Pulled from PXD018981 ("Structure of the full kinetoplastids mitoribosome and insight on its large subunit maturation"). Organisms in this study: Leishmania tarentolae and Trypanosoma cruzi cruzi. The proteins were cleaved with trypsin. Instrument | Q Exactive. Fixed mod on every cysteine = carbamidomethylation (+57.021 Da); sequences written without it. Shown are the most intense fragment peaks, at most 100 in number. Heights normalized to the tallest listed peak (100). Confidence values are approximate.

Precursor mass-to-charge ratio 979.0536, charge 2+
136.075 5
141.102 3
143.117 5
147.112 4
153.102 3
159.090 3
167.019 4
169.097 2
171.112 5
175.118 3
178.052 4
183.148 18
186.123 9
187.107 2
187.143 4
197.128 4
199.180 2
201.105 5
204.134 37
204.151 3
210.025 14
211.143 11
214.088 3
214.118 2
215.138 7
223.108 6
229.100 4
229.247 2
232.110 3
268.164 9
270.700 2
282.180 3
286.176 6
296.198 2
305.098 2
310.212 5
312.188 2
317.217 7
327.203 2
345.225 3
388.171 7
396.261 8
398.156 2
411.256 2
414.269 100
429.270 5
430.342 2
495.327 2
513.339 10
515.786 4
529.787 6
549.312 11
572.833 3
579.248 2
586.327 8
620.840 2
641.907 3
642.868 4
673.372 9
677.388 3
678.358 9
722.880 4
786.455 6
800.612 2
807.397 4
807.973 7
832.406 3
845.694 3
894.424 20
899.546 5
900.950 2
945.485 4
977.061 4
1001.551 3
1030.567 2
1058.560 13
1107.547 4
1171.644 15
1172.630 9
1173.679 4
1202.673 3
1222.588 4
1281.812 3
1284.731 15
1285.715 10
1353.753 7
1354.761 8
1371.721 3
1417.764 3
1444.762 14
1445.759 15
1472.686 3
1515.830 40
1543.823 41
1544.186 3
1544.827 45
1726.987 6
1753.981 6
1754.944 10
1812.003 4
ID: GLGDAFDRLLLLCVPLGK
P(correct): 99%
Not ruled out: nothing close
PTMs: only the fixed ones; Molecular formula: C89H149N23O24S; Monoisotopic mass: 1956.0867 Da; Precursor mass error: +3.1 ppm; Explained intensity: 64%; Organism: Trypanosoma cruzi; Residues the ladder does not order: G1-L2, G3-D4, A5-D7
Labelled peaks: y4 414.269; b14 M+1 1544.827; b14 1543.823; a14 1515.830; y2 204.134; internal PL-CO 183.148; b12 1284.731; b13 M+1 1445.759; b11 1171.644; b13 1444.762; b10 1058.560; internal PL 211.143; y5 513.339; y2-H2O 186.123; y6 673.372; internal PLG 268.164; y4-H2O 396.261; b11²⁺ 586.327; y3 317.217; y14²⁺ 807.973; y7 786.455; b16 1753.981; b10²⁺ 529.787; b2 171.112; internal VPL 310.212; y8 899.546; a2 143.117; y1 147.112; internal VP 197.128; b13²⁺ 722.880; b12²⁺ 642.868; b9 945.485; b2-H2O 153.102; y11 1281.812; b8 832.406; y2-NH3 187.107; a10 1030.567